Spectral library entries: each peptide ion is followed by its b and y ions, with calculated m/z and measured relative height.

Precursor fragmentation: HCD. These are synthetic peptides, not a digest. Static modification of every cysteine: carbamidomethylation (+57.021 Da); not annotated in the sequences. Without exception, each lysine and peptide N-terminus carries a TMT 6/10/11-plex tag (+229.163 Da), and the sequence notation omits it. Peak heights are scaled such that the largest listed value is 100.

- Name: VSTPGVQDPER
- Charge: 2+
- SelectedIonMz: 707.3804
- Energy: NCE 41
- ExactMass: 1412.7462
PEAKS
175.119|36 (y1)
304.162|2 (y2)
329.239|16 (b1)
401.214|100 (y3)
416.271|16 (b2)
517.318|16 (b3)
671.393|11 (b5)
770.461|5 (b6)
897.442|7 (y8)
998.490|1 (y9)
1013.547|9 (b8)
1085.522|6 (y10)
END

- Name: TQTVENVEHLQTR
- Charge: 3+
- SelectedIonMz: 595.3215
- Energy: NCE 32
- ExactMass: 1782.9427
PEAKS
175.119|12 (y1)
276.167|11 (y2)
327.688|55 (y5 2+)
331.218|4 (b1)
392.209|15 (y6 2+)
404.225|32 (y3)
441.743|14 (y7 2+)
459.276|20 (b2)
498.765|17 (y8 2+)
517.309|63 (y4)
560.324|70 (b3)
563.286|9 (y9 2+)
612.820|3 (y10 2+)
634.328|26 (b9 2+)
654.368|98 (y5)
659.393|60 (b4)
690.870|6 (b10 2+)
727.373|2 (y12 2+)
754.899|6 (b11 2+)
783.411|100 (y6)
788.435|63 (b5)
805.423|5 (b12 2+)
882.479|21 (y7)
902.478|79 (b6)
996.522|28 (y8)
1001.547|17 (b7)
1125.565|21 (y9)
1130.589|34 (b8)
1224.633|2 (y10)
END

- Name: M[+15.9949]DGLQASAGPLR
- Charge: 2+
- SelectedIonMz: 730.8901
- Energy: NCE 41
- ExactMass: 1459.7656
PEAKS
175.119|52 (y1)
377.206|4 (b1)
385.256|7 (y3)
442.277|11 (y4)
492.233|5 (b2)
513.314|15 (y5)
549.254|2 (b3)
600.346|13 (y6)
662.338|6 (b4)
671.383|17 (y7)
790.397|5 (b5)
799.442|12 (y8)
861.434|2 (b6)
912.526|8 (y9)
969.548|100 (y10)
1076.524|4 (b9)
1084.575|31 (y11)
END